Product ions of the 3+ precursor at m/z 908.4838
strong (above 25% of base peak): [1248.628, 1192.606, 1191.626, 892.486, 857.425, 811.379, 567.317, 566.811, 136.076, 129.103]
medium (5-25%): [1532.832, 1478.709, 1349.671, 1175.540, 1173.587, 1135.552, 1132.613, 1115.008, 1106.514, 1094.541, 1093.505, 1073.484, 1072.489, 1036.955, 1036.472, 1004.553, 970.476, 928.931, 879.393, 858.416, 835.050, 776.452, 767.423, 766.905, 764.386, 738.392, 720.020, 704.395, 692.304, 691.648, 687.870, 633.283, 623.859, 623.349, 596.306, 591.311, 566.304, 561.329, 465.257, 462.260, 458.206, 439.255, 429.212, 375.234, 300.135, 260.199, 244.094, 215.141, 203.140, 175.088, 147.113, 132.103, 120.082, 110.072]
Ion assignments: y(1)+ +K 147.113 | y(2)+ +I 260.199 | y(4)+ +SD 462.260 | y(5)+ +V 561.329 | y(8)+ +PSF 892.486 | y(9)+ +W[+15.9949] 1094.541 | y(10)+ +P 1191.626 | y(10)++ 596.306 | y(11)+ +G 1248.628 | y(12)+ +T 1349.671 | y(13)+ +E 1478.709 | b(4)+ 465.257 | b(5)+ +T 566.304 | b(7)+ +PL 776.452 | b(9)+ +LD 1004.553 | b(10)+ +Q 1132.613 | b(10)++ 566.811 | b(11)++ +L 623.349 | b(12)++ +E 687.870 | b(13)++ +T 738.392 | b(14)+ +G 1532.832 | b(14)++ 766.905 | y(1)-H2O+ 129.103 | y(10)-H2O+ 1173.587 | internal DQ 244.094 | internal PW[+15.9949] 300.135 | internal PLLD 439.255 | internal TGPW[+15.9949] 458.206 | internal PLLDQ 567.317 | H immonium 110.072 | F immonium 120.082
Call: AKHQTPLLDQLETGPW[+15.9949]PSFVSDIK
P(correct): 85%
Next best: AKHQTPLLDQLETGP[+15.9949]WPSFVSDIK, 5%
Calculated monoisotopic mass: 2722.3966 Da; Bond coverage: 15 of 23; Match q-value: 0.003; From protein: Dissimilatory-type sulfite reductase subunit alpha (dsrA, A0A4P6I528); Position in protein: 2-25; Stretches of unproven order: A1-Q4, P6-L7, L8-D9, P17-F19, S21-D22

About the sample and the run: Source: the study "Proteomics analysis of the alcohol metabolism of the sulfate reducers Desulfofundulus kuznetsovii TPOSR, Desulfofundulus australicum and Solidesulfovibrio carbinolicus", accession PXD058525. Recorded for this sample: material: cells; genotype: wild type; treatment: electron donor: methanol; dose: 20 mM; medium: sulfate basal medium with cobalt and vitamin B12; time: mid-exponential phase. Enzyme used for proteolysis: trypsin. Spectra were recorded on Orbitrap Exploris 480 using HCD fragmentation.